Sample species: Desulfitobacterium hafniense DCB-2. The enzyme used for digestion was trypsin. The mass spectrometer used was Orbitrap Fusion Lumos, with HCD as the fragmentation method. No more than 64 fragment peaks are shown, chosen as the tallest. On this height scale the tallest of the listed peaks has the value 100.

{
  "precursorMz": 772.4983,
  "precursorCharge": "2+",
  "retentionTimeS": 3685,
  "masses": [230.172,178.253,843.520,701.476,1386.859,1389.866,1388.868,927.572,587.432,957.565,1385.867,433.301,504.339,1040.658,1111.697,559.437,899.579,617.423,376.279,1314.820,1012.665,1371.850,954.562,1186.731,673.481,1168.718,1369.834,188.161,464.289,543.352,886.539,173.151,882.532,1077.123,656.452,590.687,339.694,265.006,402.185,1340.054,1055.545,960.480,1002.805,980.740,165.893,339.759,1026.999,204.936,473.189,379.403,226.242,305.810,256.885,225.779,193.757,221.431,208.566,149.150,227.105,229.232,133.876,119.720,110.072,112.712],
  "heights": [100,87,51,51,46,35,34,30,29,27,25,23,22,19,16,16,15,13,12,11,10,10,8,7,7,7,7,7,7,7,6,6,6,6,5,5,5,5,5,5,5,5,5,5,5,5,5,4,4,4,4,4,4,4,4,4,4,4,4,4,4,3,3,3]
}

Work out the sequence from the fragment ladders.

A neutral mass of 1542.982 Da follows from the precursor at m/z 772.4983 with charge 2+.

The y-ion series, read from the C-terminus, with a start of 19.018 (water plus a proton):
y1 376.279: +357.261 = K(+229.16)
y2 433.301: +57.022 = G
y3 504.339: +71.038 = A
y4 617.423: +113.084 = L/I
y6 843.520: +226.097 = a gap that may be E + P (this step gives no order)
y7 957.565: +114.045 = N
The last y ion falls 586.42 short of MH+, which corresponds to K(+229.16) with the terminal +229.16

b ladder, read from the N-terminal end, beginning with a proton (1.007):
b1 587.432: +586.425 = K(+229.16) with the terminal +229.16
b2 701.476: +114.044 = N
b4 927.572: +226.096 = a gap that may be E + P (this step gives no order)
b5 1040.658: +113.086 = L/I
b6 1111.697: +71.039 = A
b7 1168.718: +57.021 = G
Subtract the last b ion from the whole peptide (MH+, less water): 357.26 = K(+229.16)

What the steps support is [+229.1629]-K[+229.1629]N[226.096]LAGK[+229.1629]; they leave the rest open. Any L could be I.

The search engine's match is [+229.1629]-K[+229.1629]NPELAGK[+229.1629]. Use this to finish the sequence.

The gap of 226.096 is PE, calculated 226.095.
The peptide's calculated mass is 1542.970 Da.

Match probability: 0.99
Assigned peaks: y1 at 376.279, y2 at 433.301, y3 at 504.339, y4 at 617.423, y6 at 843.520, y7 at 957.565, b1 at 587.432, b2 at 701.476, b4 at 927.572, b4(2+) at 464.289, b5 at 1040.658, b6 at 1111.697, b7 at 1168.718, a1 at 559.437, a2 at 673.481, a4 at 899.579, a5 at 1012.665, intact tag at 230.172